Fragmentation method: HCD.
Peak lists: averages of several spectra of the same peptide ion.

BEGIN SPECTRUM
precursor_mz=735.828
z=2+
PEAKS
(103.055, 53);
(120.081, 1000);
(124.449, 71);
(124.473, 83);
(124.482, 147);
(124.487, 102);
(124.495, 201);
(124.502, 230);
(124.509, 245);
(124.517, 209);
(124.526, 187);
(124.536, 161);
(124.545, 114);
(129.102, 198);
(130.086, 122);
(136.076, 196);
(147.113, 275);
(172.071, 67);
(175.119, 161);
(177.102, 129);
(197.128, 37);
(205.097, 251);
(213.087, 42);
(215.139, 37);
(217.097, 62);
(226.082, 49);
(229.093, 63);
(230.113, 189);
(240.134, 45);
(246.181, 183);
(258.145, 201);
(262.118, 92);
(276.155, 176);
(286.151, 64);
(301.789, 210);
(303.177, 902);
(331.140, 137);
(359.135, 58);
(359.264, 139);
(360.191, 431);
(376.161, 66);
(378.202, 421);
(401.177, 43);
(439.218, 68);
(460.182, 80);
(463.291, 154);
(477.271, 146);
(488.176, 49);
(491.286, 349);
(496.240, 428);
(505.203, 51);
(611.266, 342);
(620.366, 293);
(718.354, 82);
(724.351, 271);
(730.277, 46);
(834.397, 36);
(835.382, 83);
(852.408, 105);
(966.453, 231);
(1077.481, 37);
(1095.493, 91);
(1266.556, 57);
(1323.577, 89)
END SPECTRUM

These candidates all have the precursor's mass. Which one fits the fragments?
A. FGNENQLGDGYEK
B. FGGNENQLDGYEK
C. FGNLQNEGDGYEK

It's B: FGGNENQLDGYEK.

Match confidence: confident
Fragment annotation:
| m/z | ion |
|---|---|
| 120.081 | F immonium |
| 129.102 | y1-H2O |
| 130.086 | y1-NH3 |
| 136.076 | Y immonium |
| 147.113 | y1 |
| 172.071 | int(GN) |
| 177.102 | a2 |
| 205.097 | b2 |
| 229.093 | int(GGN) |
| 258.145 | y2-H2O |
| 262.118 | b3 |
| 276.155 | y2 |
| 359.135 | b4-NH3 |
| 376.161 | b4 |
| 439.218 | y3 |
| 488.176 | b5-NH3 |
| 496.240 | y4 |
| 505.203 | b5 |
| 611.266 | y5 |
| 724.351 | y6 |
| 730.277 | b7-NH3 |
| 834.397 | y7-H2O |
| 835.382 | y7-NH3 |
| 852.408 | y7 |
| 966.453 | y8 |
| 1077.481 | y9-H2O |
| 1095.493 | y9 |
| 1266.556 | y11 |
| 1323.577 | y12 |